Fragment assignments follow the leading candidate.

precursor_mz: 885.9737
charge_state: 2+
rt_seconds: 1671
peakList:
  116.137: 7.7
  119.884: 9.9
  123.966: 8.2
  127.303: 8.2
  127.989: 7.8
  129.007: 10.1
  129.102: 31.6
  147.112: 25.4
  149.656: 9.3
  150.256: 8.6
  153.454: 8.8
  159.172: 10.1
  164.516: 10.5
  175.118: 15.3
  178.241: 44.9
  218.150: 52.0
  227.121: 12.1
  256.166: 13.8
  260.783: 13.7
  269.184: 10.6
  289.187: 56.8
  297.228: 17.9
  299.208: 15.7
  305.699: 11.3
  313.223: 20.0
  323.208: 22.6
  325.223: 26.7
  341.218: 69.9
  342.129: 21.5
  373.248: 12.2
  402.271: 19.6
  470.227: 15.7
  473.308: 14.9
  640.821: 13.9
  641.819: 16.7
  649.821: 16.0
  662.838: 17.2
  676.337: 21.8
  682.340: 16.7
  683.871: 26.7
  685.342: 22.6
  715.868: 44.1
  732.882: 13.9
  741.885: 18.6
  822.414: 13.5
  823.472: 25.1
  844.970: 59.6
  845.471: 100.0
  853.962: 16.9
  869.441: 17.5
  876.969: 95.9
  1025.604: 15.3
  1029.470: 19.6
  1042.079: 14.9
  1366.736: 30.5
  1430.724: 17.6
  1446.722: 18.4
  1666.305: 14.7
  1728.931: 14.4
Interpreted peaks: none made
Sequence: unknown

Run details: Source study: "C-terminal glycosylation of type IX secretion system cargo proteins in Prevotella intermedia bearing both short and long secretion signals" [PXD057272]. The sample was taken from Prevotella intermedia ATCC 25611 = DSM 20706. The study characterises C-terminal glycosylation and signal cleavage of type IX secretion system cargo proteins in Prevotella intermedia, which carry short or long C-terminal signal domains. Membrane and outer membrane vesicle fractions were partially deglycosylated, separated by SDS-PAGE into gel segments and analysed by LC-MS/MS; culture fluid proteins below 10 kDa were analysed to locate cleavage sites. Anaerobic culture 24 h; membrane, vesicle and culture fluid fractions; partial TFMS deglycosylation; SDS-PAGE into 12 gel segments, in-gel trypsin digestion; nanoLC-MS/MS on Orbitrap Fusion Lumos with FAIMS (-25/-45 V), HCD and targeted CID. Experimental condition: strain: ATCC 25611; medium: brain-heart infusion and tryptic soy broth with hemin, vitamin K and cysteine; time: 24 h growth. The proteins were cleaved with trypsin. Instrument | Orbitrap Fusion Lumos.